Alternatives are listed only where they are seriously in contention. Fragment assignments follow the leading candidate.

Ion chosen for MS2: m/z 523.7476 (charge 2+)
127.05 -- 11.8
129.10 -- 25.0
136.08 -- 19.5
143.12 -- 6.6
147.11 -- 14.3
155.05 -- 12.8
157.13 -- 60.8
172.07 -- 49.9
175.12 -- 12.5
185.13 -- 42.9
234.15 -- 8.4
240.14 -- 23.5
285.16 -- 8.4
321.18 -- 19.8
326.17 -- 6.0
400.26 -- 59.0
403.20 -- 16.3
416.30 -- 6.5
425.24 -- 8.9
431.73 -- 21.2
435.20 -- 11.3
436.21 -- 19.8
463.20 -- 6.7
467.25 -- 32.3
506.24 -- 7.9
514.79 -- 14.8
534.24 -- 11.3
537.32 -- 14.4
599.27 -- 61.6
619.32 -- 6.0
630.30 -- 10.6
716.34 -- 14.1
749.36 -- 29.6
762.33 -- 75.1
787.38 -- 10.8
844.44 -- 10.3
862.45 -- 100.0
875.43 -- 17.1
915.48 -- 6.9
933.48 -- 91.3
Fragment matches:
129.10  y1-H2O
136.08  imm Y
147.11  y1
155.05  b2-NH3
172.07  b2
234.15  y2
285.16  b3
321.18  y3
436.21  y4
599.27  y5
762.33  y6
875.43  y7
Top candidate: GNIYYDSSK 99%
Mods: none
Molecular formula: C46H67N11O17
Bonds covered: 7 of 8
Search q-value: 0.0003
Protein match: Diphosphate--fructose-6-phosphate 1-phosphotransferase (C3Y92_15425, A0A4P6HPC6)
Observed mass: 1045.481 Da
Order not fixed by the main ion series: G1-N2

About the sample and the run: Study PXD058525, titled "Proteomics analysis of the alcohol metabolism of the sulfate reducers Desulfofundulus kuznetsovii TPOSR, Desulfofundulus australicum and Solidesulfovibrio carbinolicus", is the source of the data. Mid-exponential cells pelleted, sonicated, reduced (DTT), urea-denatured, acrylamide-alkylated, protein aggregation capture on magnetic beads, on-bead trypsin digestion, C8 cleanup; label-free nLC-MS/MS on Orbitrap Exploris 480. Conditions of this sample: material: cells; genotype: wild type; treatment: electron donor: methanol; dose: 20 mM; medium: sulfate basal medium with cobalt and vitamin B12; time: mid-exponential phase. enzyme=trypsin. Precursors were fragmented using HCD; instrument: Orbitrap Exploris 480.